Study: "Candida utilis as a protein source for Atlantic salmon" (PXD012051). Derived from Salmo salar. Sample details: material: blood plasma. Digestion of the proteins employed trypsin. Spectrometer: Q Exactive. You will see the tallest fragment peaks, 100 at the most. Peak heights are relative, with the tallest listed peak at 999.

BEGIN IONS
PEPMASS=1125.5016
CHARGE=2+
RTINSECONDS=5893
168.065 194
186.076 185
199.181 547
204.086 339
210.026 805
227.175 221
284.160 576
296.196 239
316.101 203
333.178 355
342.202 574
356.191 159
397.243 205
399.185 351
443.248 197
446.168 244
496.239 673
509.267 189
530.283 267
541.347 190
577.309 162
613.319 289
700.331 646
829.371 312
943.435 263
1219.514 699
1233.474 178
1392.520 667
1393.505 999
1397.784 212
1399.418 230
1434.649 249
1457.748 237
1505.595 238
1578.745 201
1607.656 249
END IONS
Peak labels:
1393.51 → y11+
496.24 → y4+
700.33 → y6+
342.20 → b3+
199.18 → a2+
333.18 → y3+
829.37 → y7+
530.28 → b5+
1607.66 → y13+
227.18 → b2+
443.25 → b4+
1233.47 → y10+
Top hit: ILDTSLTIC[+57.0215]EC[+57.0215]N[+0.9840]EGFYGEK, 0.95
Modifications: carbamidomethylation on C9, carbamidomethylation on C11 and deamidation on N12
Mass error: +0.8 ppm
Share of listed intensity explained: 42%
Bond coverage: 11 of 18
Source protein: EGF-like domain-containing protein (LOC106606371, A0A1S3S0Q1)
Protein positions: 463-481
Protein's organism: Salmo salar